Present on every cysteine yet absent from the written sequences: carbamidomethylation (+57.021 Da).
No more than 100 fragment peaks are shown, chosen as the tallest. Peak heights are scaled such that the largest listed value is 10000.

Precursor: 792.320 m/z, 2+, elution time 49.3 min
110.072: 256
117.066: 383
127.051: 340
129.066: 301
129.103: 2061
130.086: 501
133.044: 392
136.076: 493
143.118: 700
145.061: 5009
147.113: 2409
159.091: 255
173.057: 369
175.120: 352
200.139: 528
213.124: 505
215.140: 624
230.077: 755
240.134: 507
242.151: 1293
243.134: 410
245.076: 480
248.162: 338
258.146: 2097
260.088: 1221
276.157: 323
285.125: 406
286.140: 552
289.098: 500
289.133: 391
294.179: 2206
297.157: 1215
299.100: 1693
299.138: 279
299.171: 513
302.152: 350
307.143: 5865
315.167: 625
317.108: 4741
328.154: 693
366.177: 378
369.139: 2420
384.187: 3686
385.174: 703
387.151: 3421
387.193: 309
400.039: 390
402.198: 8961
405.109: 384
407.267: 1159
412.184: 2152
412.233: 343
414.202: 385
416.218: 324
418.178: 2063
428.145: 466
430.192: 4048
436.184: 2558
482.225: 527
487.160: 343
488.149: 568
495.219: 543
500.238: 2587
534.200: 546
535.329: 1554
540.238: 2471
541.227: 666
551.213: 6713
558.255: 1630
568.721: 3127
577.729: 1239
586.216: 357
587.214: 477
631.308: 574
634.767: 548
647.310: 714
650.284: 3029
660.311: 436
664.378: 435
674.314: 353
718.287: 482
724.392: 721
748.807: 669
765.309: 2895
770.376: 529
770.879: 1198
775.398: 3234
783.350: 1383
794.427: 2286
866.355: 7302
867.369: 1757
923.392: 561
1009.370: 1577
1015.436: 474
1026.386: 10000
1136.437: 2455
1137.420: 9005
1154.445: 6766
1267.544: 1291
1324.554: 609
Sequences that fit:
1) SGN(deam)GIQCTDVDECK, 99%
Monoisotopic mass: 1582.6239 Da
Bond coverage: 13 of 13
Precursor neutral mass: 1582.625 Da
Fragment ions: y1 (147.113); y2 (307.143); y3 (436.184); y4 (551.213); y5 (650.284); y6 (765.309); y7 (866.355); y8 (1026.386); y9 (1154.445); y9^2+ (577.729); y10 (1267.544); y11 (1324.554); y13^2+ (748.807); b2 (145.061); b3 (260.088); b4 (317.108); b5 (430.192); b6 (558.255); b7 (718.287); y1-H2O (129.103); y1-NH3 (130.086); y2-H2O (289.133); y3-H2O (418.178); y8-NH3 (1009.370); y9-H2O (1136.437); y9-NH3 (1137.420); y9-H2O^2+ (568.721); b2-H2O (127.051); b4-H2O (299.100); b5-H2O (412.184); b6-H2O (540.238); b6-NH3 (541.227); a2 (117.066); a5 (402.198); GN(deam) internal (173.057); GN(deam)G internal (230.077); IQ internal (242.151); DE internal (245.076); N(deam)GI internal (286.140); QC internal (289.098); GIQ internal (299.171); DEC internal (405.109); N(deam)GIQ internal (414.202); immonium C(cam) (133.044)

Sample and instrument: The sample was sourced from Homo sapiens. The sample: material: peripheral blood mononuclear cell nuclear extract; treatment: none (nuclear proteome); extract: nuclear extract, FASP digest; method: label-free, SAX fractionation; fraction: SAX pH 8. Fragmentation was carried out by HCD.